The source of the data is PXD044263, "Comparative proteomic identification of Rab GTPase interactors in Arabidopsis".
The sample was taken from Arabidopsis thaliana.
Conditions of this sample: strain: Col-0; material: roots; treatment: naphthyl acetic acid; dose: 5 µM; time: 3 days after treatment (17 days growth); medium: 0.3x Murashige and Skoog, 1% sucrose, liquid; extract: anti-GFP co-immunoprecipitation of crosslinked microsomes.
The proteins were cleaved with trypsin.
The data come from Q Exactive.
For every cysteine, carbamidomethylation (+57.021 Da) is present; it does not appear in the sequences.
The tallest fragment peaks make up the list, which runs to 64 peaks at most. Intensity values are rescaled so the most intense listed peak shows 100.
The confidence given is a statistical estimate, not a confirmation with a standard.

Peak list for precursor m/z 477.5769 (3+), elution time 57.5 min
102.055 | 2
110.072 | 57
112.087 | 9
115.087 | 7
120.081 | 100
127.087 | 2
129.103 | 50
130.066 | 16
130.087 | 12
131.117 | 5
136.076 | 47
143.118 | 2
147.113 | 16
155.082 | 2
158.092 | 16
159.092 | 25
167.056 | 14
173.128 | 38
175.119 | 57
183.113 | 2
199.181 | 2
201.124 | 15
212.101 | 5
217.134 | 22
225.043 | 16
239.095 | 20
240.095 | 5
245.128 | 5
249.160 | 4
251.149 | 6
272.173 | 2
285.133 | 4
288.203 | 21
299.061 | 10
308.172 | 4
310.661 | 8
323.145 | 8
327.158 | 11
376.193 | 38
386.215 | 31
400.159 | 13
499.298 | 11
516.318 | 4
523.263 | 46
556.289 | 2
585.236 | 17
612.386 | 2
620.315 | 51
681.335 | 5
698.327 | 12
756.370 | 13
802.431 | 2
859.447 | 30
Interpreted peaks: 110.072 is imm. H, 112.087 is imm. R-17, 120.081 is imm. F, 158.092 is a2, 175.119 is y1, 217.134 is internal PF-28, 245.128 is internal PF, 285.133 is internal HF, 310.661 is y6(2+), 323.145 is b3, 376.193 is y4, 400.159 is internal HFD, 523.263 is y5, 585.236 is b5, 620.315 is y6, 698.327 is b6
Likeliest peptide: GQHFDLLPFGSGR 0.99
Modified residues: none | Precursor error: -1.0 ppm | Matched intensity: 50% | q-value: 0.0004